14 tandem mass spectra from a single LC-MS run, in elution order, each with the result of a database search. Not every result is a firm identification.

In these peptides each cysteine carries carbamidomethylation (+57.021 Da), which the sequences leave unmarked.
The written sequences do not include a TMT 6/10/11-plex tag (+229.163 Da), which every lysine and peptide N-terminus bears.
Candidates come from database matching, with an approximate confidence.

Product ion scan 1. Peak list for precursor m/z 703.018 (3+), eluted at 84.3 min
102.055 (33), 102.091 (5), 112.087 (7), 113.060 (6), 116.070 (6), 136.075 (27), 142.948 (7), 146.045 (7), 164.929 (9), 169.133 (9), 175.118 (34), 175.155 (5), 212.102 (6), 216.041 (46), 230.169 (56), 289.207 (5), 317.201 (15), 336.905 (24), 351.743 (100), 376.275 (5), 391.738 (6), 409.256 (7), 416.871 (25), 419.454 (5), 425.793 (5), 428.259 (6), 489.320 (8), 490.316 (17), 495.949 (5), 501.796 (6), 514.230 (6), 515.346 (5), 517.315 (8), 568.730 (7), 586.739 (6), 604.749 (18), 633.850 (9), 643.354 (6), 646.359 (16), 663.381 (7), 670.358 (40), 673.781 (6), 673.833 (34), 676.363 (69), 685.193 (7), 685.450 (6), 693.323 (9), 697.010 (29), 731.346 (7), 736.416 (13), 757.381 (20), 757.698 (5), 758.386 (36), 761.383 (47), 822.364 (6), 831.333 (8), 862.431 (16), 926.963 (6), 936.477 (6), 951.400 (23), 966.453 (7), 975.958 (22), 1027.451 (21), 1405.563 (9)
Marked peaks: 102.055 E immonium, 112.087 R-NH3 immonium, 136.075 Y immonium, 175.118 y1, 216.041 Y(ph) immonium, 230.169 whole tag, 289.207 a1, 317.201 b1, 351.743 y4(2+), 409.256 y5(2+), 489.320 a3, 501.796 y8(2+), 515.346 y2-NH3, 517.315 b3, 646.359 b4, 670.358 parent-H3PO4(3+), 673.833 y10(2+), 685.450 y4-NH3, 697.010 parent-H2O(3+), 731.346 y11(2+), 761.383 b5, 862.431 b6, 1405.563 b11
Proposed peptides: {"SSLEDTY[Phospho]GAGDGLKR": "99%"}
Formula: C81[13C]8H146N21[15N]2O33P
Calculated mass: 2106.0400 Da
Measured neutral mass: 2106.032 Da

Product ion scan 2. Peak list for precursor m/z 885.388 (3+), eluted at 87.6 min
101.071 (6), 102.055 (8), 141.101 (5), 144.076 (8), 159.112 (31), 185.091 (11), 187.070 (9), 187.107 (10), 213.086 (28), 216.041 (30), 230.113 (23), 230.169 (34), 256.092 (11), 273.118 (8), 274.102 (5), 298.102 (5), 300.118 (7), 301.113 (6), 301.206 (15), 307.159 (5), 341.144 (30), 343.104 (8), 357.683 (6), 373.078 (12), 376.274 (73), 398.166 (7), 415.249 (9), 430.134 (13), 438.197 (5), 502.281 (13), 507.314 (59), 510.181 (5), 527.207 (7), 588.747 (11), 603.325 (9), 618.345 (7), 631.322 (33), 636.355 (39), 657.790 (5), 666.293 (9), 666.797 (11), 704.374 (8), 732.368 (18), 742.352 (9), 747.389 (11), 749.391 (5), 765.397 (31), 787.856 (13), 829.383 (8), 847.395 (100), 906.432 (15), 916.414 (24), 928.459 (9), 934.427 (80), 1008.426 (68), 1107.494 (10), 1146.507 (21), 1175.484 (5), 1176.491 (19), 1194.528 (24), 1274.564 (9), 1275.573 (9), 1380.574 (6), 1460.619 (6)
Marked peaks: 101.071 Q immonium, 102.055 E immonium, 159.112 int(SV-CO), 185.091 int(SP), 187.070 int(GE), 187.107 int(SV), 213.086 int(PD), 216.041 Y(ph) immonium, 230.169 whole tag, 256.092 int(GSE-H2O), 274.102 int(GSE), 300.118 int(DSP), 301.113 int(DQG), 301.206 b1, 341.144 int(PDQ), 343.104 int(VY[Phospho]), 373.078 int(Y[Phospho]E), 376.274 y1, 398.166 int(PDQG), 415.249 b3, 430.134 int(SVY[Phospho]), 502.281 b4, 507.314 y2, 527.207 int(PDQGE), 603.325 a5, 618.345 y3-H2O, 631.322 b5, 636.355 y3, 704.374 a6, 732.368 b6, 747.389 y4-H2O, 765.397 y4, 829.383 b7-H2O, 847.395 b7, 906.432 a8, 916.414 b8-H2O, 934.427 b8, 1008.426 y5, 1107.494 y6, 1146.507 b10, 1194.528 y7, 1274.564 b11, 1275.573 b11 13C, 1460.619 b13
Proposed peptides: {"AGGSETDSPDQGESVY[Phospho]EEMK": "99%"}
Formula: C101[13C]8H171N24[15N]2O46PS
Calculated mass: 2653.1508 Da
Measured neutral mass: 2653.142 Da

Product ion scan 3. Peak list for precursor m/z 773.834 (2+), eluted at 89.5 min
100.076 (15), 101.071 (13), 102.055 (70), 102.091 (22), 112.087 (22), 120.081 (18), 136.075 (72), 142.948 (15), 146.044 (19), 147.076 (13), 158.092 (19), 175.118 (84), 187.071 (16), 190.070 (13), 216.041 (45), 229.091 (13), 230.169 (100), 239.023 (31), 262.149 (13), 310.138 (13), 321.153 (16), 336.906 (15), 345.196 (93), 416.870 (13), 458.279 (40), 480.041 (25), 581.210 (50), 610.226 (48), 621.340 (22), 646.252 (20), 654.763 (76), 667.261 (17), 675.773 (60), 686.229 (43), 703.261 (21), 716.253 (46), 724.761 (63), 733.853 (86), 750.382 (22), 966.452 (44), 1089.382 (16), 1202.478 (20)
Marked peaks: 102.055 E immonium, 112.087 R-NH3 immonium, 136.075 Y immonium, 158.092 y1-NH3, 175.118 y1, 216.041 Y(ph) immonium, 230.169 whole tag, 321.153 y2-NH3, 345.196 b1, 458.279 b2, 581.210 y3, 621.340 b3, 750.382 b4, 966.452 b6, 1089.382 y7, 1202.478 y8
Proposed peptides: {"DIYETDY[Phospho]YR": "80%", "DIYETDYY[Phospho]R": "20%"}
Measured neutral mass: 1545.653 Da

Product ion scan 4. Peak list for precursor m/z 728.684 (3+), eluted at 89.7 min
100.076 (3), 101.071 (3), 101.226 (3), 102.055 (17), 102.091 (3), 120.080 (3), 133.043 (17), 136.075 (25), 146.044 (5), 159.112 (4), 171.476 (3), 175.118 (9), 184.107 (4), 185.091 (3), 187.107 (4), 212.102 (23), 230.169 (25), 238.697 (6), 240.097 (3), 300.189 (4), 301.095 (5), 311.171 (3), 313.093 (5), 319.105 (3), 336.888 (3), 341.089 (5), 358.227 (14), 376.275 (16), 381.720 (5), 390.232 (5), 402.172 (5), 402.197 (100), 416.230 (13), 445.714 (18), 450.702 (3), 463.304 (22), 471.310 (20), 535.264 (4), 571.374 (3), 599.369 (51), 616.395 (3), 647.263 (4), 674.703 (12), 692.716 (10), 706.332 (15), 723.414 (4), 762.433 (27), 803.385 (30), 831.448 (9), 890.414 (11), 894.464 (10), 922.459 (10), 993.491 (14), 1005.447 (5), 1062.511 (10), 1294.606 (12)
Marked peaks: 101.071 Q immonium, 133.043 C(cam) immonium, 136.075 Y immonium, 159.112 int(SV-CO), 185.091 int(SP), 187.107 int(SV), 230.169 whole tag, 301.095 int(CAS-H2O), 313.093 int(PY[Phospho]-CO), 319.105 int(CAS), 341.089 int(PY[Phospho]), 358.227 b1, 376.275 y1, 402.197 y4(2+), 445.714 y5(2+), 463.304 y2, 471.310 b2, 571.374 a3, 599.369 b3, 706.332 y3, 762.433 b4, 803.385 y4, 890.414 y5, 894.464 a5, 922.459 b5, 993.491 b6, 1005.447 y6, 1062.511 b7-H2O, 1294.606 b9
Proposed peptides: {"QLQYCASVDSPY[Phospho]SK": "99%"}
Formula: C87[13C]8H149N20[15N]2O32PS
Calculated mass: 2183.0376 Da
Measured neutral mass: 2183.030 Da

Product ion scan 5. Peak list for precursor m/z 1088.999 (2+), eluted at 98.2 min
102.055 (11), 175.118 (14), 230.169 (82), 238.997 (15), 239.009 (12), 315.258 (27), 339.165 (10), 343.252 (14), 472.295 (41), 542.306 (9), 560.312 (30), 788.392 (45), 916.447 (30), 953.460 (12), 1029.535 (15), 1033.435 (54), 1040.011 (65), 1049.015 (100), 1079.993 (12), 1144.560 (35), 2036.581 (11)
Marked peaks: 102.055 E immonium, 175.118 y1, 230.169 whole tag, 315.258 a1, 343.252 b1, 472.295 b2, 542.306 y6-H2O, 560.312 y6, 788.392 b6, 916.447 b7, 1029.535 b8, 1033.435 y9, 1040.011 parent-H3PO4(2+), 1079.993 parent-H2O(2+), 1144.560 b9
Proposed peptides: {"IEGSGDQIDTY[Phospho]ELSGGAR": "85%", "anything else": "15%"}
Formula: C85[13C]4H143N23[15N]O37P
Calculated mass: 2175.9888 Da
Measured neutral mass: 2175.983 Da

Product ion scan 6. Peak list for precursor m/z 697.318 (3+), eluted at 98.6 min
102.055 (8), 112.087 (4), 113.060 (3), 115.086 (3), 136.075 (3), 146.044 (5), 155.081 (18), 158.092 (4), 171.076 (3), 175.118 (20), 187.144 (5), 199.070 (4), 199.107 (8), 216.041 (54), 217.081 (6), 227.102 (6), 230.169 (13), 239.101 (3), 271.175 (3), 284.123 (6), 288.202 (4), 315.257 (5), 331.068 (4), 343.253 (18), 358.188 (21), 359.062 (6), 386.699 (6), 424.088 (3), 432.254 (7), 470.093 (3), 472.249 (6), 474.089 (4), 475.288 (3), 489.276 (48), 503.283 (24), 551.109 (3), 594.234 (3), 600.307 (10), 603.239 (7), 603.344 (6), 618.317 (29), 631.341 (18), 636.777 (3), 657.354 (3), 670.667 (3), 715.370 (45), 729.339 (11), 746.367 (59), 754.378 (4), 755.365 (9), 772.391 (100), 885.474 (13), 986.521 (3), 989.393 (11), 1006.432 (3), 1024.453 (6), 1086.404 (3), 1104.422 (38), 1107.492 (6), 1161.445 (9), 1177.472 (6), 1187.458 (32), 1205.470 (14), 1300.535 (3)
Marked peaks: 102.055 E immonium, 112.087 R-NH3 immonium, 136.075 Y immonium, 155.081 int(GP), 158.092 y1-NH3, 175.118 y1, 199.070 int(DT-H2O), 199.107 int(PE-CO), 216.041 Y(ph) immonium, 217.081 int(DT), 227.102 int(PE), 230.169 whole tag, 271.175 y2-NH3, 284.123 int(GPE), 288.202 y2, 315.257 a1, 331.068 int(DY[Phospho]-CO), 343.253 b1, 358.188 y7(2+), 359.062 int(DY[Phospho]), 386.699 y8(2+), 432.254 y4, 472.249 y5-NH3, 474.089 int(DY[Phospho]D), 475.288 a2, 489.276 y5, 503.283 b2, 600.307 y6-H2O, 603.344 a3, 618.317 y6, 631.341 b3, 715.370 y7, 729.339 b4-NH3, 746.367 b4, 754.378 y8-H2O, 755.365 y8-NH3, 772.391 y8, 885.474 y9, 986.521 y10, 989.393 b5, 1086.404 b6-H2O, 1104.422 b6, 1177.472 a7, 1187.458 b7-H2O, 1205.470 b7, 1300.535 b8-H2O
Proposed peptides: {"LCQDY[Phospho]DTIGPEGGSLR": "99%"}
Formula: C82[13C]4H138N22[15N]O33PS
Calculated mass: 2088.9390 Da
Measured neutral mass: 2088.932 Da

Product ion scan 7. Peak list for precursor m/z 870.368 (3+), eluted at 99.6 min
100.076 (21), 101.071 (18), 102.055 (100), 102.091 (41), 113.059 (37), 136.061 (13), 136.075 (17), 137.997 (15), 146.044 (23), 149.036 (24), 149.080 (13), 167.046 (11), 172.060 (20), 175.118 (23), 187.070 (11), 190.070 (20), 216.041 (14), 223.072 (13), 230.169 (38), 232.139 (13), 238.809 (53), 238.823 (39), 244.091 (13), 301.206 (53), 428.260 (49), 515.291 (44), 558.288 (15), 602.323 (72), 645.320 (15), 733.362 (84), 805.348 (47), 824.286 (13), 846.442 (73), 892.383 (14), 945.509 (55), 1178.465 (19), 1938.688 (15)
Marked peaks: 101.071 Q immonium, 136.075 Y immonium, 175.118 y1, 216.041 Y(ph) immonium, 230.169 whole tag, 232.139 y2, 244.091 int(DQ), 301.206 b1, 428.260 y4, 515.291 y5, 558.288 b3, 602.323 y6, 645.320 b4, 733.362 y7, 805.348 b5, 846.442 y8, 892.383 b6, 945.509 y9, 1178.465 b9
Proposed peptides: {"APCSCSGDNDQY[Phospho]VLMSSPVGR": "95%"}
Formula: C100[13C]4H167N29[15N]O40PS3
Calculated mass: 2608.0960 Da
Measured neutral mass: 2608.082 Da

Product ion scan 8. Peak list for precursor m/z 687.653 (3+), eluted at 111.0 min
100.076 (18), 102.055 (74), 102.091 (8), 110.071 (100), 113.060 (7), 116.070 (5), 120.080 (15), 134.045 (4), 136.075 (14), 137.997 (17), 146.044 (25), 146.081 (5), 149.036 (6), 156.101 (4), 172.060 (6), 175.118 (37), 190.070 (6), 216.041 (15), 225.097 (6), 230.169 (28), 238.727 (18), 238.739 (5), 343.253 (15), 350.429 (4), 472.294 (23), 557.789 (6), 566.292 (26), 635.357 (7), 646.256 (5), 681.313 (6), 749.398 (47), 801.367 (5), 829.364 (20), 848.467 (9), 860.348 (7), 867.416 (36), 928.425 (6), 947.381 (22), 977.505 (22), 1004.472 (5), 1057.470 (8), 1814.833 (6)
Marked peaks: 102.055 E immonium, 110.071 H immonium, 136.075 Y immonium, 175.118 y1, 216.041 Y(ph) immonium, 225.097 int(HS), 230.169 whole tag, 343.253 b1, 472.294 b2, 557.789 b7(2+), 635.357 b3, 646.256 y4, 749.398 b4, 848.467 b5, 860.348 y6, 947.381 y7, 977.505 b6
Proposed peptides: {"IEYNVEHSVDY[Phospho]VER": "95%"}
Formula: C85[13C]4H135N21[15N]O32P
Calculated mass: 2059.9455 Da
Measured neutral mass: 2059.937 Da

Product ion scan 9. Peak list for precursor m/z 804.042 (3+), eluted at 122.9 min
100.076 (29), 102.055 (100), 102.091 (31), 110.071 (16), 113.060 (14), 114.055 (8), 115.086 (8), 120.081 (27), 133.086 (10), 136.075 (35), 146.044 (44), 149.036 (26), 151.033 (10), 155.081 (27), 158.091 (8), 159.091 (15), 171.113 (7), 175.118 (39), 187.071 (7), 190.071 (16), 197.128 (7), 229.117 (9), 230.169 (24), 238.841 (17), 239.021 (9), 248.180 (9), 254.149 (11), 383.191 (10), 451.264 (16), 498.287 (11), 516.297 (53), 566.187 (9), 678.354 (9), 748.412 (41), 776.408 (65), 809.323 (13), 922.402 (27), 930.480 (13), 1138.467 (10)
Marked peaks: 102.055 E immonium, 136.075 Y immonium, 158.091 y1-NH3, 175.118 y1, 230.169 whole tag, 254.149 int(PGV), 383.191 int(PGVE), 451.264 y3, 498.287 b3-H2O, 516.297 b3, 748.412 a5, 776.408 b5, 809.323 y5, 922.402 y6, 930.480 b7, 1138.467 y8
Proposed peptides: {"GQTPYPGVENSEIY[Phospho]DYLR": "90%"}
Formula: C102[13C]4H158N24[15N]O37P
Calculated mass: 2409.1093 Da
Measured neutral mass: 2409.104 Da

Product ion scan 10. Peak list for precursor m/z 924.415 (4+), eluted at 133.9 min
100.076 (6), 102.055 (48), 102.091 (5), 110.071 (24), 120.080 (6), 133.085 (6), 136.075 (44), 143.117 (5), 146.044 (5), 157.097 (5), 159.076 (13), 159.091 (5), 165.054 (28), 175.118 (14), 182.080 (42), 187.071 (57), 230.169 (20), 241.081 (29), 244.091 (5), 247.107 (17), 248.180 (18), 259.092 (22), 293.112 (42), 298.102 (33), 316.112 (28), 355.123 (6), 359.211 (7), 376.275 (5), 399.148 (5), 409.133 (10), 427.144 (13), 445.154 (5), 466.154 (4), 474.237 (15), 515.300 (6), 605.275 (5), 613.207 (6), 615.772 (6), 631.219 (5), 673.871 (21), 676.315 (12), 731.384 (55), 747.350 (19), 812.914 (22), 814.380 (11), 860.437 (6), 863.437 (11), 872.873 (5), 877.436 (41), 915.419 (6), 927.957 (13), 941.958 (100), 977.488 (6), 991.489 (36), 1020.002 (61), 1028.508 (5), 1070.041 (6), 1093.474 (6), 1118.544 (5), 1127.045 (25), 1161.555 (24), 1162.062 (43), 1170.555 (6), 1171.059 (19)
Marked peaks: 102.055 E immonium, 136.075 Y immonium, 157.097 int(VG), 159.076 int(EG-CO), 182.080 y1, 187.071 int(EG), 230.169 whole tag, 241.081 int(EE-H2O), 244.091 int(GEG), 259.092 int(EE), 293.112 y2-H2O, 298.102 int(EGE-H2O), 316.112 int(EGE), 359.211 b1, 445.154 int(EGEE), 474.237 b2, 605.275 b3, 673.871 b8(2+), 676.315 b4, 731.384 b9(2+), 747.350 b5, 812.914 b10(2+), 860.437 b6, 877.436 b11(2+), 941.958 b12(2+), 991.489 b13(2+), 1020.002 b14(2+), 1118.544 b16-NH3(2+), 1127.045 b16(2+), 1161.555 b17-H2O(2+), 1162.062 b17-H2O(2+) 13C, 1170.555 b17(2+)
Proposed peptides: {"EDMAALEKDYEEVGVDSVEGEGEEEGEEY": "99%"}
Formula: C150[13C]8H238N32[15N]2O65S
Calculated mass: 3693.6293 Da
Measured neutral mass: 3693.631 Da

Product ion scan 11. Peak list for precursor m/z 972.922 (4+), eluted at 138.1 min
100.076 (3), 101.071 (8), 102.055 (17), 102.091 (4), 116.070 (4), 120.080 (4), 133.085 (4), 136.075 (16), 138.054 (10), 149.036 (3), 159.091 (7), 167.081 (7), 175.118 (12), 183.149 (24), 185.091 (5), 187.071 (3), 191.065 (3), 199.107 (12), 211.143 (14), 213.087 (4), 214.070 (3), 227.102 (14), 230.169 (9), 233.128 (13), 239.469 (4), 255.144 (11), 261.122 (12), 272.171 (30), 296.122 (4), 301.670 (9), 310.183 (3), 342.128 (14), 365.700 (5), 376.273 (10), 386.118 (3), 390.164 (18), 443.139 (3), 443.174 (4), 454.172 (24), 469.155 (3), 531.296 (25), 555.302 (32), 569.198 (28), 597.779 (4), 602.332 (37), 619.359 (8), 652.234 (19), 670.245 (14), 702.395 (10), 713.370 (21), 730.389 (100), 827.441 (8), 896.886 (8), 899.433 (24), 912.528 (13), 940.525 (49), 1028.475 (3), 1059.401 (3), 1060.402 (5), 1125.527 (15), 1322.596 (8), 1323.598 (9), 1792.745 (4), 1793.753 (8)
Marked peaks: 101.071 Q immonium, 102.055 E immonium, 136.075 Y immonium, 159.091 W immonium, 175.118 y1, 183.149 int(PL-CO), 187.071 int(EG), 199.107 int(TP), 211.143 int(PL), 227.102 int(EP), 230.169 whole tag, 233.128 int(PY-CO), 255.144 y2-NH3, 261.122 int(PY), 272.171 y2, 342.128 int(PED), 390.164 int(PYE), 454.172 int(PLY[Phospho]), 531.296 b3, 555.302 y4, 569.198 int(PLY[Phospho]D), 597.779 y11-H3PO4(2+), 602.332 b4, 670.245 int(PLY[Phospho]DT), 702.395 a5, 713.370 y6, 730.389 b5, 827.441 b6, 896.886 y17-H3PO4(2+), 899.433 y8, 912.528 a7, 940.525 b7, 1028.475 y9, 1125.527 y10, 1322.596 y13-H3PO4, 1323.598 y13-H3PO4 13C
Proposed peptides: {"ETAAQPLPLY[Phospho]DTPYEPEDEGAS[Phospho]PEGEGTPWPR": "45%", "ETAAQPLPLYDT[Phospho]PYEPEDEGAS[Phospho]PEGEGTPWPR": "25%", "ETAAQPLPLYDTPY[Phospho]EPEDEGAS[Phospho]PEGEGTPWPR": "20%"}
Measured neutral mass: 3887.659 Da

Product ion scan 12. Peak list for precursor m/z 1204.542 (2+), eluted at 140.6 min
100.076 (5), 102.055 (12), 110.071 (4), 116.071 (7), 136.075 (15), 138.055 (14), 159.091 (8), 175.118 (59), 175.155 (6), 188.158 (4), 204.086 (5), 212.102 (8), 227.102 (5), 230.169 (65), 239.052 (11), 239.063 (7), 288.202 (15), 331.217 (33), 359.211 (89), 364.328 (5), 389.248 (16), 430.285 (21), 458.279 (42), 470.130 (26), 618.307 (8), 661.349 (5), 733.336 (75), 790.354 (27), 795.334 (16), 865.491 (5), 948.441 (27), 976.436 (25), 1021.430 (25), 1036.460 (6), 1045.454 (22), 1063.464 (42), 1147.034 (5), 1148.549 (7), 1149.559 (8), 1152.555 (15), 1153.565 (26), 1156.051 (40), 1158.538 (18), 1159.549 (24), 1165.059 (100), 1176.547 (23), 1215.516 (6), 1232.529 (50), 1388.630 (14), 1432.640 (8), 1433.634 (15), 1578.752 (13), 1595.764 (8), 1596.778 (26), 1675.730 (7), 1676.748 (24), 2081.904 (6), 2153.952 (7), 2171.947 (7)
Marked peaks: 102.055 E immonium, 136.075 Y immonium, 159.091 W immonium, 175.118 y1, 212.102 int(PN), 227.102 int(PE), 230.169 whole tag, 288.202 y2, 331.217 a1, 359.211 b1, 389.248 y3, 430.285 a2, 458.279 b2, 618.307 b3, 733.336 b4, 790.354 b5, 795.334 y5, 948.441 a6, 976.436 b6, 1021.430 y7, 1045.454 b7-H2O, 1063.464 b7, 1148.549 a8, 1149.559 a8 13C, 1158.538 b8-H2O, 1159.549 b8-H2O 13C, 1176.547 b8, 1215.516 y9-NH3, 1232.529 y9, 1432.640 y11, 1675.730 y13
Proposed peptides: {"EVCDGWSLPNPEYY[Phospho]TLR": "65%", "EVCDGWSLPNPEY[Phospho]YTLR": "30%"}
Measured neutral mass: 2407.069 Da

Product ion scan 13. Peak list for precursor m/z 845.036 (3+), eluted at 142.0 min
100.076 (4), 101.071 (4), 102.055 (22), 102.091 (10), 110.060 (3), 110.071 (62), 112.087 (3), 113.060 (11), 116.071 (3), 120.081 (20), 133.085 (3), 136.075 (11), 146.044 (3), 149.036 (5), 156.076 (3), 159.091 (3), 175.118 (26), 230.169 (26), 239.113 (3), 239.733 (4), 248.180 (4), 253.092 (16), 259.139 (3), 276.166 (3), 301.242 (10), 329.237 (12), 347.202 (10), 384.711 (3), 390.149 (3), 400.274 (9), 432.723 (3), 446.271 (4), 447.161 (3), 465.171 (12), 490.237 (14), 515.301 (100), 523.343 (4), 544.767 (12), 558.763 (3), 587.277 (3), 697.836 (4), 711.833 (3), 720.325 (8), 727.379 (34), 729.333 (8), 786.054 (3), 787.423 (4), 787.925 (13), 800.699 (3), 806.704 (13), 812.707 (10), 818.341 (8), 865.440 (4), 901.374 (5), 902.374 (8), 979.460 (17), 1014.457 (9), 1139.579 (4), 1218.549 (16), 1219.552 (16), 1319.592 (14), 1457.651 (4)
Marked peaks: 102.055 E immonium, 110.071 H immonium, 112.087 R-NH3 immonium, 120.081 F immonium, 136.075 Y immonium, 175.118 y1, 230.169 whole tag, 239.113 int(HT), 253.092 int(DH), 259.139 y2-NH3, 276.166 y2, 301.242 a1, 329.237 b1, 347.202 y3, 390.149 int(HDH), 400.274 b2, 432.723 b6(2+), 446.271 y4, 465.171 int(DPDH), 490.237 b7(2+), 515.301 b3, 558.763 b8(2+), 727.379 b5, 818.341 y6, 901.374 y7-H3PO4, 979.460 b7, 1014.457 y8-H3PO4, 1218.549 y10-H3PO4, 1219.552 y10-H3PO4 13C, 1319.592 y11-H3PO4
Proposed peptides: {"VADPDHDHTGFLT[Phospho]EY[Phospho]VATR": "99%"}
Formula: C102[13C]4H160N27[15N]O40P2
Calculated mass: 2532.0926 Da
Measured neutral mass: 2532.086 Da

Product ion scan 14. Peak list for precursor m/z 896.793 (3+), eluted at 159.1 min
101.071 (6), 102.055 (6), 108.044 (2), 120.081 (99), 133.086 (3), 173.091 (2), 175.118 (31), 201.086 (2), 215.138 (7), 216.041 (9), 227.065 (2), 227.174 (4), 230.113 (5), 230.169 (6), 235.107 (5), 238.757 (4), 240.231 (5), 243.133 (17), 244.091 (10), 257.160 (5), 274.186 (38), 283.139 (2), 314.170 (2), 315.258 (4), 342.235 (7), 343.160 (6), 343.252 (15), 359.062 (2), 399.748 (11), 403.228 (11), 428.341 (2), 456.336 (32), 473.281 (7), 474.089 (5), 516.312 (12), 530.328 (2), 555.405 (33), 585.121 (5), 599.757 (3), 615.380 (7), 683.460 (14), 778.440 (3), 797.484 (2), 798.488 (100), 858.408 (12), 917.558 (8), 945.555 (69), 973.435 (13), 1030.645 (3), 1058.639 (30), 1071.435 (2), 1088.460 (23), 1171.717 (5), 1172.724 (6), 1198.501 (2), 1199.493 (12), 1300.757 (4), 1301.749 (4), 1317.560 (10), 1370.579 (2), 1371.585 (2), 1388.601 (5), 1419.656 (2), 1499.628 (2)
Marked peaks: 101.071 Q immonium, 102.055 E immonium, 120.081 F immonium, 173.091 int(AT), 175.118 y1, 201.086 int(EA), 215.138 int(LE-CO), 216.041 Y(ph) immonium, 227.174 int(IL), 230.113 int(TQ), 230.169 whole tag, 243.133 int(LE), 244.091 int(QD), 257.160 y2-NH3, 274.186 y2, 314.170 int(LEA), 315.258 a1, 343.160 int(VQD), 343.252 b1, 359.062 int(DY[Phospho]), 403.228 y3, 428.341 a2, 456.336 b2, 474.089 int(DDY[Phospho]), 516.312 y4, 555.405 b3, 599.757 y9-H2O(2+), 615.380 y5, 683.460 b4, 798.488 b5, 858.408 y6, 917.558 a6, 945.555 b6, 973.435 y7, 1030.645 a7, 1058.639 b7, 1071.435 y8-NH3, 1088.460 y8, 1171.717 b8, 1172.724 b8 13C, 1198.501 y9-H2O, 1199.493 y9-NH3, 1300.757 b9, 1301.749 b9 13C, 1317.560 y10, 1371.585 y11-NH3, 1388.601 y11, 1499.628 y12-H2O
Proposed peptides: {"LIVQDFILEATQDDY[Phospho]VLEVR": "99%"}
Formula: C116[13C]4H192N26[15N]O40P
Calculated mass: 2687.3662 Da
Measured neutral mass: 2687.357 Da

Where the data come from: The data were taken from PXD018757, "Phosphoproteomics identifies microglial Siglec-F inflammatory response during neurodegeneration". Sampled organism(s): Mus musculus. Conditions of this sample: method: TMT labelled, phosphopeptide enrichment, LC-MS/MS; extract: phosphotyrosine enrichment. Digestion of the proteins employed trypsin. Fragmentation was carried out by HCD.